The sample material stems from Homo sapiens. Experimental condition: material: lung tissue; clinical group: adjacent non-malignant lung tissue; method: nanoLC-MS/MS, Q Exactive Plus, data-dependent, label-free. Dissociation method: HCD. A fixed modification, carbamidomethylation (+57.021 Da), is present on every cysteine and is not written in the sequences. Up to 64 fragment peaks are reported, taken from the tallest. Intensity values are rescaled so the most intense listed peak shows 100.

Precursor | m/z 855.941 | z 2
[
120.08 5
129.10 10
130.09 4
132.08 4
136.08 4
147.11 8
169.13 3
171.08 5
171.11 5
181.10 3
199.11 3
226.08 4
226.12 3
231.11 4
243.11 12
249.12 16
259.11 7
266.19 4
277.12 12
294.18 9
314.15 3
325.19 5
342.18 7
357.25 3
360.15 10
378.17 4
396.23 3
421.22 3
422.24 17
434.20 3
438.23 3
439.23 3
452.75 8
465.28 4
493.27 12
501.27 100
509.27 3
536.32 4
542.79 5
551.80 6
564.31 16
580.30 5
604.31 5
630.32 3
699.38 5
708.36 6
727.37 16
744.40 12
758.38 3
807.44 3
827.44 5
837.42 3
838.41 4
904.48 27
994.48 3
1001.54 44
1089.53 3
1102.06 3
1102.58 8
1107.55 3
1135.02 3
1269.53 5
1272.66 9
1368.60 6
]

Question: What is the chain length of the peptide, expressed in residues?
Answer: 15 amino acid residues.

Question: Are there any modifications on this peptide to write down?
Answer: The answer is no.

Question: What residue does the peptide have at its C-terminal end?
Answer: Lysine, written K.

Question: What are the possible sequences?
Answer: FGKEFTPPVQAAYQK
Certainty: 0.99
Alternatives: none found

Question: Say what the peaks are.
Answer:
ion	m/z
y1	147.11
y3	438.23
y4	509.27
y5	580.30
y6	708.36
y7	807.44
y8	904.48
y8 2+	452.75
y9	1001.54
y9 2+	501.27
y10	1102.58
y10 2+	551.80
y1-H2O	129.10
y1-NH3	130.09
y10-H2O 2+	542.79
internal TP-CO	171.11
internal TP-H2O	181.10
internal TP	199.11
internal FT-H2O	231.11
internal FT	249.12
internal EF-H2O	259.11
internal EF	277.12
internal PPV	294.18
internal PVQ	325.19
internal EFT-H2O	360.15
internal EFT	378.17
internal PPVQ	422.24
internal QAAY	434.20
internal PPVQA	493.27
internal PPVQAA	564.31
internal PVQAAY	630.32
immonium F	120.08
immonium Y	136.08